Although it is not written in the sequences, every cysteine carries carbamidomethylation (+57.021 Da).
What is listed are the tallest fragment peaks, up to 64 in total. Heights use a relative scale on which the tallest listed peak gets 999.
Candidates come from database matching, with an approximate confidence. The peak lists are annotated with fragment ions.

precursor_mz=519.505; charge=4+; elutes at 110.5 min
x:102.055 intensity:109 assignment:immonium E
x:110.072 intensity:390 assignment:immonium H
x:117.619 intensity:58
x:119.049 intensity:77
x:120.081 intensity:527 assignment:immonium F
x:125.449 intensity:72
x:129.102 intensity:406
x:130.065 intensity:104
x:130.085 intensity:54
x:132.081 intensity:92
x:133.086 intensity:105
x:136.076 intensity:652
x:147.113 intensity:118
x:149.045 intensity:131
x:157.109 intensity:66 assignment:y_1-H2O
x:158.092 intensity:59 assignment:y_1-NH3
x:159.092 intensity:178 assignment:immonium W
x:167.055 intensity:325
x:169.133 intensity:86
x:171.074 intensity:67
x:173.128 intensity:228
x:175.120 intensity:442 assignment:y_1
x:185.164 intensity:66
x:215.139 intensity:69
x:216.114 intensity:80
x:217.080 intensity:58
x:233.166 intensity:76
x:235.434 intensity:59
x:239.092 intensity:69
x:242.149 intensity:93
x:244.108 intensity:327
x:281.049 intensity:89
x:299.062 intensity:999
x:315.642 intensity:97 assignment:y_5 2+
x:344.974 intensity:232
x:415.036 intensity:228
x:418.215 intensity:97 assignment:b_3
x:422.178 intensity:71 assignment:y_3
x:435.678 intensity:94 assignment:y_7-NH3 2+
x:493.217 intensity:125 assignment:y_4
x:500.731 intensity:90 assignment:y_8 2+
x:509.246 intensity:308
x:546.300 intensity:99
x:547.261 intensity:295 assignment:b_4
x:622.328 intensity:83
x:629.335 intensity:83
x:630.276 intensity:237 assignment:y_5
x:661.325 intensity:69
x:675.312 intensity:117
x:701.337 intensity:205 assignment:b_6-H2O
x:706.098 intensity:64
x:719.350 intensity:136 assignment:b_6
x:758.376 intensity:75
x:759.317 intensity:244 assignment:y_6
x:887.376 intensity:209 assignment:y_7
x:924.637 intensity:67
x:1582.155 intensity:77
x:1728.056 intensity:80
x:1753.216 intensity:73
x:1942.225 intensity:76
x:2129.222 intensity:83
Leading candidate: RNFEATLGWLQEHACSR
Chance of being right: 99%
Molecular formula: C89H135N29O27S | Theoretical neutral mass: 2073.9803 Da | Explained intensity: 37% | Bonds covered: 10 of 16 | Organism: Homo sapiens | Neutral mass: 2073.991 Da | Stretches of unproven order: R1-F3, A5-T6, L7-W9, C15-S16

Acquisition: Sample organism: Homo sapiens. Recorded for this sample: strain: ZR-75-1; material: cultured breast cancer cells; health: breast carcinoma cell line; method: label-free LC-MS/MS, Q Exactive. The protease used was trypsin. The data were collected using HCD fragmentation.